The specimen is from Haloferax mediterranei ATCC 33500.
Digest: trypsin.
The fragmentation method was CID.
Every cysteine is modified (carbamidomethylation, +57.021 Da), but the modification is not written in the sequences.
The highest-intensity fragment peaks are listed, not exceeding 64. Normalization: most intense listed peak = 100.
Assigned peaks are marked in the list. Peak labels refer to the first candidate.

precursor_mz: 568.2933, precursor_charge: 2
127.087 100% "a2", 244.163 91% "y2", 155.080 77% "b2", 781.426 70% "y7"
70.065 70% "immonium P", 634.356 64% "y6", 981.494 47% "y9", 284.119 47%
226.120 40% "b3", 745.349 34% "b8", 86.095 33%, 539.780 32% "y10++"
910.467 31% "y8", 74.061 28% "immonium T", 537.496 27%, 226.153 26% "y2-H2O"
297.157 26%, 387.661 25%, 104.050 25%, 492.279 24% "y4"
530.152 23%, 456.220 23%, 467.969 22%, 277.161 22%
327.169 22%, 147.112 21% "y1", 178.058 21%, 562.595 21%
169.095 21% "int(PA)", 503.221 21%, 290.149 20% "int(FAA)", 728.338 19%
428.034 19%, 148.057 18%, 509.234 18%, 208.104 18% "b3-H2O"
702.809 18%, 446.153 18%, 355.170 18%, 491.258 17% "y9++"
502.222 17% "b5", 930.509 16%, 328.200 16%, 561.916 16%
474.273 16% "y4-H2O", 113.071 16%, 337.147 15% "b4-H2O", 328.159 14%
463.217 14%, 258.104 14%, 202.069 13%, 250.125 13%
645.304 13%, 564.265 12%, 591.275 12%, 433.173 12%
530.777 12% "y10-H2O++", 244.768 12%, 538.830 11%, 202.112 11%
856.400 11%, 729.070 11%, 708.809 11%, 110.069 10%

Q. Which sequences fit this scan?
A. GPAEFAATFPK
Match confidence: 99%

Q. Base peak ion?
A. You are looking at a2 at m/z 127.087, which corresponds to the first 2 residues (GP), charge 1+, minus CO.

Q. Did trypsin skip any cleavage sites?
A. None.

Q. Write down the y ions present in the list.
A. y1, y2, y4, y6, y7, y8, y9 and y10.